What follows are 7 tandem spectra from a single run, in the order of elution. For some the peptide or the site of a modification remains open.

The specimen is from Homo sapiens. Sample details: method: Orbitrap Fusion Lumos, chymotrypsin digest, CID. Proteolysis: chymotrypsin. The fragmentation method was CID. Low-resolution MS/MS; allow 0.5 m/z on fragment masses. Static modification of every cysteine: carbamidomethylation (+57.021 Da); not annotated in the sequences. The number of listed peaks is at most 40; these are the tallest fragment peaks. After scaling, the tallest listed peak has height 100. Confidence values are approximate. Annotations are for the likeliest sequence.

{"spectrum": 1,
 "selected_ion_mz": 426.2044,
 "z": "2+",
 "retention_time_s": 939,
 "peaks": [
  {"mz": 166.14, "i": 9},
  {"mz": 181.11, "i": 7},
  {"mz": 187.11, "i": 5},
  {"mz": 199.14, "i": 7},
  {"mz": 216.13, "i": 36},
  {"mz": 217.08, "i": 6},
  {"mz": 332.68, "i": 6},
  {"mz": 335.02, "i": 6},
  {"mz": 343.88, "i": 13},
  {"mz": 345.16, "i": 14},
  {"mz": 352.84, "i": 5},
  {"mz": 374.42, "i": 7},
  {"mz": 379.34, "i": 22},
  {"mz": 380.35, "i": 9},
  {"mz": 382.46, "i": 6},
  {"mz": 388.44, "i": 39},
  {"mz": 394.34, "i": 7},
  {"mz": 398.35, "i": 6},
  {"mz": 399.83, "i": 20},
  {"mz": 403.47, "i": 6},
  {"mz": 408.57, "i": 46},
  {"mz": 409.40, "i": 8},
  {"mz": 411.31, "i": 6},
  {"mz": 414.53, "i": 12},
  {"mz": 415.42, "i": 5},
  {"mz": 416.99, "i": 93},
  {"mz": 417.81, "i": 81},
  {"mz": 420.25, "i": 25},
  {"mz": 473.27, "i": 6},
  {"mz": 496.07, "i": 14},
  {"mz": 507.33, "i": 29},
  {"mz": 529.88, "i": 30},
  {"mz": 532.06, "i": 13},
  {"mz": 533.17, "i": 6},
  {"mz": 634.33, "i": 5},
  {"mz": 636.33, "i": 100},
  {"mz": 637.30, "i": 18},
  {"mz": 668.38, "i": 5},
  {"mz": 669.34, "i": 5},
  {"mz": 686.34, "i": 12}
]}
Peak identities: {"166.14": "y1", "199.14": "b2-17", "216.13": "b2", "343.88": "b6^2", "345.16": "b3", "379.34": "y3", "416.99": "parent-18^2", "473.27": "b4", "507.33": "y4", "636.33": "y5", "637.30": "y5+i", "668.38": "b6-18", "686.34": "b6"}
Peptide: SQEQGRF
Probability: 0.99
Close rivals: nothing close
Error: +1.1 ppm
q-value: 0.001
Protein's organism: Homo sapiens

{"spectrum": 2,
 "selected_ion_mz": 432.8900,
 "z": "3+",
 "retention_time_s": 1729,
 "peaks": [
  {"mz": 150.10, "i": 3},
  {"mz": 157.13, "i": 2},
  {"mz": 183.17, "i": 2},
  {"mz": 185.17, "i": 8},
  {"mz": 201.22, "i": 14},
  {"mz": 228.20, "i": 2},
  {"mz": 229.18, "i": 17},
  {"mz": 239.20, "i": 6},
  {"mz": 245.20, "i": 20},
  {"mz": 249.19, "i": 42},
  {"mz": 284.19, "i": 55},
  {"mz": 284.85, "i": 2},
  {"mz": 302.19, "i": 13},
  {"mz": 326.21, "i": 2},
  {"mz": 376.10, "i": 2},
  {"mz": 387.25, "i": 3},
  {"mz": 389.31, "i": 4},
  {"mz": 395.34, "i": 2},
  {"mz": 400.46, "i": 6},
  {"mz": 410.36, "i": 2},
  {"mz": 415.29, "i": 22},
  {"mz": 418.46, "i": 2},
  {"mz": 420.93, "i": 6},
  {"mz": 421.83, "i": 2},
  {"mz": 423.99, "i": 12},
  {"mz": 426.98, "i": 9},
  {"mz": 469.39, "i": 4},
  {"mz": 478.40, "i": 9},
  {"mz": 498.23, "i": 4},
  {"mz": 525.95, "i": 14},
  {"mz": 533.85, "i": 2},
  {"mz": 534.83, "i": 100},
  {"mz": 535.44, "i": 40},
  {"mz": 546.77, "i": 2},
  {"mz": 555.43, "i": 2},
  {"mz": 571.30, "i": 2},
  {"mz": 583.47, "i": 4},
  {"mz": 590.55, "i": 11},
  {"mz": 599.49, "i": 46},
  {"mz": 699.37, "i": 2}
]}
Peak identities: {"201.22": "a2", "229.18": "b2", "478.40": "y9^2", "525.95": "y10-18^2", "534.83": "y10^2", "583.47": "b11^2", "590.55": "y11-18^2 or y11-17^2", "599.49": "y11^2"}
Peptide: VEIREGN[+0.9840]ATGHL
Probability: 0.90
Close rivals: nothing close
Error: +0.9 ppm
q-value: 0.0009
Protein's organism: Homo sapiens

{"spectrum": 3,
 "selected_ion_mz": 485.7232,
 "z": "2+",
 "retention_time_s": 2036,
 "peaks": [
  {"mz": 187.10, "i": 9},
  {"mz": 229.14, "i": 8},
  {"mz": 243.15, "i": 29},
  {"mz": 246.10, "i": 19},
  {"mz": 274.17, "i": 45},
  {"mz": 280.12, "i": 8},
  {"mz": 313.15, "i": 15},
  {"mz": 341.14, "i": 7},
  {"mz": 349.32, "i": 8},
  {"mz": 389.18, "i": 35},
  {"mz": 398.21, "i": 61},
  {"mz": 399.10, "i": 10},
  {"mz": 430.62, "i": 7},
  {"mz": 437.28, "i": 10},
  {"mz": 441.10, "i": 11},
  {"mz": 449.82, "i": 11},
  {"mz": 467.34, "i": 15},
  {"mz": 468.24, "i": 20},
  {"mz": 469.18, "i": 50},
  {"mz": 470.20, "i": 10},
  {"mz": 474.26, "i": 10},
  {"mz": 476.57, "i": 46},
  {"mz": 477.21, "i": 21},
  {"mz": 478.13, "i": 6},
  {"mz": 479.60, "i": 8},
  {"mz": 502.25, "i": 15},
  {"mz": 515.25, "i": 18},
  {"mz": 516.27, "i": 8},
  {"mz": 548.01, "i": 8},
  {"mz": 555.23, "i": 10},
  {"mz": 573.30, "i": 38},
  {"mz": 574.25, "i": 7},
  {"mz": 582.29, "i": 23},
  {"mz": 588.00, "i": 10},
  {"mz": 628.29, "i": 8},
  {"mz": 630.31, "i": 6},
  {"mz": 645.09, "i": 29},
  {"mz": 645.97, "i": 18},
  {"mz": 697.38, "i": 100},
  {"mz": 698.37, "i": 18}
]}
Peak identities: {"246.10": "a2", "274.17": "b2", "341.14": "y3", "349.32": "y7^2", "389.18": "b3", "398.21": "y4", "399.10": "y4+i", "469.18": "y5", "470.20": "y5+i", "474.26": "a4", "476.57": "parent-18^2", "502.25": "b4", "555.23": "b5-18", "573.30": "b5", "574.25": "b5+i", "582.29": "y6", "630.31": "b6", "697.38": "y7", "698.37": "y7+i"}
Peptide: SWDLAGGQH
Probability: 0.99
Close rivals: nothing close
Error: +1.4 ppm
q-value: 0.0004
Protein's organism: Homo sapiens

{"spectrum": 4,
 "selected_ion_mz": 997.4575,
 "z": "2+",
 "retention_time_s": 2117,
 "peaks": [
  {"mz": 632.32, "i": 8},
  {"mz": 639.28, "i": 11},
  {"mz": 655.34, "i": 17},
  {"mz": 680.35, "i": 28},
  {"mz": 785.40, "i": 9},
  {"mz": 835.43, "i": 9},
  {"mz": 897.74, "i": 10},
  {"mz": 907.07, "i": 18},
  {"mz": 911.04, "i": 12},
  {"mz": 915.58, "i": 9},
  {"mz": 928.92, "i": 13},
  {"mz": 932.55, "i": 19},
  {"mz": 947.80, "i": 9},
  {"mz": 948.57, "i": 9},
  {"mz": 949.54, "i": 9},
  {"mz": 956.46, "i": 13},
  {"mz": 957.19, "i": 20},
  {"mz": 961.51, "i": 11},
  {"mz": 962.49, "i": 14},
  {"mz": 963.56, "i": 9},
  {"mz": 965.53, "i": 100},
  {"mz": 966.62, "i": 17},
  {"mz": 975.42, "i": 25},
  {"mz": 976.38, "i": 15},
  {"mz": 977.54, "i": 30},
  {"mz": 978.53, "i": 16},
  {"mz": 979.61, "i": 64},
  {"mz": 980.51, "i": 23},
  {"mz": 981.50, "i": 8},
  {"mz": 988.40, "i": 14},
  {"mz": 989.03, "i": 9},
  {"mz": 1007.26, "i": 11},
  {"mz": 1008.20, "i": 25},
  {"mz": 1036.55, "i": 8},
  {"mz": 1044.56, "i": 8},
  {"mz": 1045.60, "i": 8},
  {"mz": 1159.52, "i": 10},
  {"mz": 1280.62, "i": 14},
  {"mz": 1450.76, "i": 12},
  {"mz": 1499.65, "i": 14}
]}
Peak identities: {"639.28": "y5-18", "785.40": "y7", "835.43": "b7", "907.07": "b16^2", "928.92": "y16^2", "988.40": "parent-18^2", "1159.52": "y10", "1280.62": "b11", "1450.76": "b13", "1499.65": "y13"}
Peptide: HQKTPENYPNAGLTM[+15.9949]NY
Probability: 0.90
Close rivals: nothing close
Error: +0.2 ppm
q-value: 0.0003
Protein's organism: Homo sapiens

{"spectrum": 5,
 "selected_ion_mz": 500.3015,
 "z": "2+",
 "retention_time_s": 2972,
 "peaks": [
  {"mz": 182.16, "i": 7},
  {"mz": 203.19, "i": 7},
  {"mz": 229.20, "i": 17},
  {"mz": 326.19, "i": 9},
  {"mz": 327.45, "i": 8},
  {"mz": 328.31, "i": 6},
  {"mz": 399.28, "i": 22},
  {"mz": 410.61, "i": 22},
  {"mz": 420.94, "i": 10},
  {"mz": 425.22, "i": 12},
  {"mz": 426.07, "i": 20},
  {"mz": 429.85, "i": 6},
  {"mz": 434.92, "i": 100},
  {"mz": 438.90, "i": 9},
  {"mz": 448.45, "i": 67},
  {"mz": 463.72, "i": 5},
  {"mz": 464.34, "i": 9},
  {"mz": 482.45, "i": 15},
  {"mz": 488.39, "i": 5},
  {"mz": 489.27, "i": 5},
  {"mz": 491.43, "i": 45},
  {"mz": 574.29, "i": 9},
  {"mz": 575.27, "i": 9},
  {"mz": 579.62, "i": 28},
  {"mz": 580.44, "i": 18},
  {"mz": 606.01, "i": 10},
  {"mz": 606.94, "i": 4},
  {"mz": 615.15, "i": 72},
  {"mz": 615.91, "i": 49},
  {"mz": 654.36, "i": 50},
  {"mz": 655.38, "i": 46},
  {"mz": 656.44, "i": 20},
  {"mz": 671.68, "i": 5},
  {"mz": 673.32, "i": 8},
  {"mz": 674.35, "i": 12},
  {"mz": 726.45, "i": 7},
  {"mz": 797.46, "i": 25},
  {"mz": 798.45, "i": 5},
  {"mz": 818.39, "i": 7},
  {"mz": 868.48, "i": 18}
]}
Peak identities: {"203.19": "y2", "327.45": "b3", "399.28": "b9^2", "434.92": "b10^2", "491.43": "parent-18^2", "673.32": "y8", "726.45": "b8", "797.46": "b9", "798.45": "b9+i", "868.48": "b10"}
Peptide: RLGALSGAAAL
Probability: 0.99
Close rivals: nothing close
Error: +1.2 ppm
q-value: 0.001
Protein's organism: Homo sapiens

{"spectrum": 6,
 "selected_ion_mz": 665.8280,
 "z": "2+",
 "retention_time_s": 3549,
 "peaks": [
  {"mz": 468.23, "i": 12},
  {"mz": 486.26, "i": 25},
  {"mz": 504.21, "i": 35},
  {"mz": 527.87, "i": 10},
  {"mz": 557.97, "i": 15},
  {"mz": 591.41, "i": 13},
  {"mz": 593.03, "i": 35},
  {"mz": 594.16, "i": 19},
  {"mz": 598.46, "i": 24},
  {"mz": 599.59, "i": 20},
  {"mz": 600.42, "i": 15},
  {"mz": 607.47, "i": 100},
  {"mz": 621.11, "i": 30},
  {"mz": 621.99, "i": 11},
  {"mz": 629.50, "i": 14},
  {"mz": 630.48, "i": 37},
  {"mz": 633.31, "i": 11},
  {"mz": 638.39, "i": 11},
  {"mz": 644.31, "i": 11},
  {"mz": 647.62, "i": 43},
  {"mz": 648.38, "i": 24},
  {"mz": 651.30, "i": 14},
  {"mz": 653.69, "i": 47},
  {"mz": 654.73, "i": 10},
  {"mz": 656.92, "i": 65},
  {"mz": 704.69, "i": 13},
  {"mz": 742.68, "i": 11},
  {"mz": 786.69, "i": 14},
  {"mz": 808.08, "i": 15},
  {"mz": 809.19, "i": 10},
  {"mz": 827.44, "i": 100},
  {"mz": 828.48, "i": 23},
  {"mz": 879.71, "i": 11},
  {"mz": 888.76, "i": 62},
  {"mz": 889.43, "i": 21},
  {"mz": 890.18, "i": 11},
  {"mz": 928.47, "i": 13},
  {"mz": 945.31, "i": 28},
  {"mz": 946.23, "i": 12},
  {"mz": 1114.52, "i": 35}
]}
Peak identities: {"486.26": "b5-18", "504.21": "b5", "656.92": "parent-18^2", "827.44": "y8", "828.48": "y8+i", "928.47": "y9", "1114.52": "b11"}
Peptide: SLDSTPQDGNVVV
Probability: 0.80
Close rivals: KSPEQQETVLDG (confidence 0.05)
More than one sequence is compatible with the scan.

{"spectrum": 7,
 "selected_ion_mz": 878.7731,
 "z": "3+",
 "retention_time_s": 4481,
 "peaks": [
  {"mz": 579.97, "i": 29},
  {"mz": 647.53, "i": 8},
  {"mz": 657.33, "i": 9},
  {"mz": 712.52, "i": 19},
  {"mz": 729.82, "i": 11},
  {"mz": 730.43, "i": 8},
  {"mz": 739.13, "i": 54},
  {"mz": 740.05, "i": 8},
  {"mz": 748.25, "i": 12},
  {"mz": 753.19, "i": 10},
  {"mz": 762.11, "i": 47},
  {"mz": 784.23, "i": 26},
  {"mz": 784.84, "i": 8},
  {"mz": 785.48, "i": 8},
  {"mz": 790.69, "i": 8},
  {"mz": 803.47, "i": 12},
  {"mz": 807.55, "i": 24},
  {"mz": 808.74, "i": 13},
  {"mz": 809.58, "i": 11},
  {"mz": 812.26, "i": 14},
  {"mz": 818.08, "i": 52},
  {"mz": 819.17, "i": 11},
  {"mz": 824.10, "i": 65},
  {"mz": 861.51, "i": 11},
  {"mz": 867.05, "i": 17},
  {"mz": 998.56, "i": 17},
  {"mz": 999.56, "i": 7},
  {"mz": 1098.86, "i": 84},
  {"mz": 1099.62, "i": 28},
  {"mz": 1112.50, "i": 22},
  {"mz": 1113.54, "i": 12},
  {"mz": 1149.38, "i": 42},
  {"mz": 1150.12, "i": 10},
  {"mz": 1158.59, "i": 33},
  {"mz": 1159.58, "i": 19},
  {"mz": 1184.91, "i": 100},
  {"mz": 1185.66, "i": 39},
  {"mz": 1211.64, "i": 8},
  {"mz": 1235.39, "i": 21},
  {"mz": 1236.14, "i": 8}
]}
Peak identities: {"579.97": "b10^2", "657.33": "b6", "712.52": "b13^2", "739.13": "y14^2", "762.11": "b14^2", "803.47": "b15-18^2", "824.10": "b23^3", "867.05": "y16-18^2", "998.56": "b9 or b18^2", "1098.86": "b20^2", "1112.50": "y10", "1113.54": "y10+i", "1149.38": "b21^2", "1158.59": "b10", "1159.58": "b10+i", "1184.91": "b22^2", "1211.64": "y11", "1235.39": "b23^2"}
Peptide: KGQTEIQVNCPPAVTEN[+0.9840]KTVTATF
Probability: 0.85
Close rivals: another sequence or form (confidence 0.15)
Error: -1.2 ppm
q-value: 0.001
Protein's organism: Homo sapiens